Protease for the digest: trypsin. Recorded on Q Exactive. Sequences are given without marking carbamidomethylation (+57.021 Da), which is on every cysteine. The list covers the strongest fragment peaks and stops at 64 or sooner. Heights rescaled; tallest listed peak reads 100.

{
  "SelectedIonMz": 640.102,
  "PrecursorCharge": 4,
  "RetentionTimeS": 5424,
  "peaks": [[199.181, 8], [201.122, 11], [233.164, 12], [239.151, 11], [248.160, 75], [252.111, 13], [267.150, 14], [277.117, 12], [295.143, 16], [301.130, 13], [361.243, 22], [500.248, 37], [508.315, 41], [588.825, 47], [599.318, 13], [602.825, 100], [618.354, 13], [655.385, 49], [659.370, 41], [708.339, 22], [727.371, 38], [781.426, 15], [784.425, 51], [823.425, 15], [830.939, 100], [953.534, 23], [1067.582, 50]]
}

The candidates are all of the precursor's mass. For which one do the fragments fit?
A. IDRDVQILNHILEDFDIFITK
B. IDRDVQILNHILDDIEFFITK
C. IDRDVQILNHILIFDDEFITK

Pick B, IDRDVQILNHILDDIEFFITK. Counting the matched b and y ions gives 10 for A, 13 for B and 10 for C.

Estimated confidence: near certain, 99%
Fragment annotation: 248.160 y2 | 361.243 y3 | 508.315 y4 | 655.385 y5 | 784.425 y6 | 500.248 b4 | 599.318 b5 | 727.371 b6 | 953.534 b8 | 1067.582 b9 | 602.825 b10^2 | 659.370 b11^2 | 830.939 b14^2 | 823.425 b7-NH3 | 201.122 a2 | 252.111 internal NH | 267.150 internal FF-CO | 277.117 internal EF | 295.143 internal FF